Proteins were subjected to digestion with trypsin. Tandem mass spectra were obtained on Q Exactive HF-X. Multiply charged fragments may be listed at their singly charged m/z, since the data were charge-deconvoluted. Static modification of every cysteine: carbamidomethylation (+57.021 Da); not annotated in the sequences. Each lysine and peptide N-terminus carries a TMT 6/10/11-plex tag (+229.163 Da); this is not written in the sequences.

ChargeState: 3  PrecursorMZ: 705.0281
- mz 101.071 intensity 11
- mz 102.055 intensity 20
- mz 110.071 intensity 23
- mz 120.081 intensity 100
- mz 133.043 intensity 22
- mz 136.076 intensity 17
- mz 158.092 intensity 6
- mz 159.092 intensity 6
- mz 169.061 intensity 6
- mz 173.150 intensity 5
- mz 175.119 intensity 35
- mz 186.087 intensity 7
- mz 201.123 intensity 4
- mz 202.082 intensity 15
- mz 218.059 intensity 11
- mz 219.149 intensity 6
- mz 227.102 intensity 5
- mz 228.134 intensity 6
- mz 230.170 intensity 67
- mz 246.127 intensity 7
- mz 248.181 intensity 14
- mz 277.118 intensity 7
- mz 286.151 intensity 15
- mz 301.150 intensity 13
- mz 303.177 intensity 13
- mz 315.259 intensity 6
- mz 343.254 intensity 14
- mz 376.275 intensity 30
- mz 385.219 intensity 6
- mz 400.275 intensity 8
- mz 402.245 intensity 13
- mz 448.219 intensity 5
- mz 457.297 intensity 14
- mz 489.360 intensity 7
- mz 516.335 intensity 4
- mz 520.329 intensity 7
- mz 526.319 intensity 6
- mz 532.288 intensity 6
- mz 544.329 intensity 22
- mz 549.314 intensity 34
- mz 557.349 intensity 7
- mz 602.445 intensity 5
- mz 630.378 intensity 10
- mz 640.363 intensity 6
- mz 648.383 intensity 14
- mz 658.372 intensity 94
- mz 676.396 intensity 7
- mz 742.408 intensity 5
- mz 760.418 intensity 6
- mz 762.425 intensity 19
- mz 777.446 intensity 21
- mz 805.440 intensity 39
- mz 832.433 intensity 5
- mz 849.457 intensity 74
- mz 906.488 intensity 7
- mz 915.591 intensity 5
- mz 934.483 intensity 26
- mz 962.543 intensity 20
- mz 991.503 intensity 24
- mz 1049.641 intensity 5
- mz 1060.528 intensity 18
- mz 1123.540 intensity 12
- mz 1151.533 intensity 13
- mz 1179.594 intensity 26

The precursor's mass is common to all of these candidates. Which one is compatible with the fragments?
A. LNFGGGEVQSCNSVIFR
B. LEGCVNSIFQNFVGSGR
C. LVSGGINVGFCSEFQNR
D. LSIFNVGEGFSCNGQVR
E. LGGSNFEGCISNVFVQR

Option E, LGGSNFEGCISNVFVQR.

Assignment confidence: 0.99
Assignments: 175.12: y1, 303.18: y2, 402.25: y3, 549.31: y4, 648.38: y5, 762.43: y6, 849.46: y7, 962.54: y8, 1179.59: y10, 343.25: b1, 400.28: b2, 457.30: b3, 544.33: b4, 658.37: b5, 805.44: b6, 934.48: b7, 991.50: b8, 1151.53: b9, 158.09: y1-17, 286.15: y2-17, 385.22: y3-17, 532.29: y4-17, 832.43: y7-17, 526.32: b4-18, 640.36: b5-18, 315.26: a1, 516.34: a4, 630.38: a5, 777.45: a6, 906.49: a7, 1123.54: a9, 201.12: int IS, 202.08: int SN, 218.06: int GC, 228.13: int VQ, 277.12: int FE, 301.15: int SNV, 448.22: int SNVF, 101.07: Imm-Q, 102.06: Imm-E, 120.08: Imm-F, 133.04: Imm-C(cam), 230.17: whole tag